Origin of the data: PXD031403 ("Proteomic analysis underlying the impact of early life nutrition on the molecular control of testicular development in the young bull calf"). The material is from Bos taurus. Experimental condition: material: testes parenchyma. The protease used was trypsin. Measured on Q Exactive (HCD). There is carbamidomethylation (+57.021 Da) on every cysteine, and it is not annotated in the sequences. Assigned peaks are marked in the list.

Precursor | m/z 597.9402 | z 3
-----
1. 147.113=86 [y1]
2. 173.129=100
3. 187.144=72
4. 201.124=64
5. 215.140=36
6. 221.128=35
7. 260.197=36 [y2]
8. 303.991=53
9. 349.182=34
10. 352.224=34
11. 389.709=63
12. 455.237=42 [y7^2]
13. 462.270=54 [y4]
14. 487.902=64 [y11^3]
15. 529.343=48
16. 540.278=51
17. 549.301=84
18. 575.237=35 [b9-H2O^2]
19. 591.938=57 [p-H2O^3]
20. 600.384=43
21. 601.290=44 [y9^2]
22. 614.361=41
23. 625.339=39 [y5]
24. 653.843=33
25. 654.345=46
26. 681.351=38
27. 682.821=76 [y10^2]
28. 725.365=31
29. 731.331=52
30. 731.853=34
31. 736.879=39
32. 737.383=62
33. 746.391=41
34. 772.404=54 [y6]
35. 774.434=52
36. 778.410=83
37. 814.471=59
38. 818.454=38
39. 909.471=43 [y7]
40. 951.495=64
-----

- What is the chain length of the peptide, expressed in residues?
  14 residues long.

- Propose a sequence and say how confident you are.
  #1 QDSPYYEHFYMALK - 99%